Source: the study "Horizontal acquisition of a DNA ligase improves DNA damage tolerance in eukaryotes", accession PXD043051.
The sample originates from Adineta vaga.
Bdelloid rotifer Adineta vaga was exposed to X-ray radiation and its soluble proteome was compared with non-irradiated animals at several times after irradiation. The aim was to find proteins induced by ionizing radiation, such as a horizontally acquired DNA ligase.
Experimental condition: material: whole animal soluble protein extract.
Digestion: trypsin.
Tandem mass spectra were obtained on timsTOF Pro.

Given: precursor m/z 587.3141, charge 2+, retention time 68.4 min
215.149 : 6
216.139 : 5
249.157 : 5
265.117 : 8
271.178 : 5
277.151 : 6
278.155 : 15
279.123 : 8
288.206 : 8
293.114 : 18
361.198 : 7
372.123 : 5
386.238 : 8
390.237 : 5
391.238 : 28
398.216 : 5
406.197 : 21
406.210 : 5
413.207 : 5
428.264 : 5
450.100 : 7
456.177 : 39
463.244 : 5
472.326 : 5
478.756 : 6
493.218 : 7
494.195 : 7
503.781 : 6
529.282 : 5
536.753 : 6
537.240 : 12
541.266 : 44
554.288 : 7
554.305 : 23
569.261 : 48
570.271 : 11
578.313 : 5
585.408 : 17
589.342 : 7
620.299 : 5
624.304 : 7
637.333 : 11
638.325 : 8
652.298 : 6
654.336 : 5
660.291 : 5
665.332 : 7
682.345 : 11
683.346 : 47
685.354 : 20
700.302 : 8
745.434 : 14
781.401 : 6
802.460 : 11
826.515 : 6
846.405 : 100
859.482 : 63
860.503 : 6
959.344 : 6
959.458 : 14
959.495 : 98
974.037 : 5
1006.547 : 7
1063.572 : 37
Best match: TLIYEYLMK [99%]
Modified residues: none; Monoisotopic mass: 1172.6151 Da; Mass error: -1.3 ppm; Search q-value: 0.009; Precursor neutral mass: 1172.614 Da
Peak labels: y2 (278.155) | y3 (391.238) | y4 (554.305) | y5 (683.346) | y6 (846.405) | y7 (959.495) | y5-H2O (665.332) | precursor-H2O^2+ (578.313) | int LIY (390.237) | int IYE (406.197) | int YEY (456.177) | int EYLM (537.240) | int IYEY (569.261)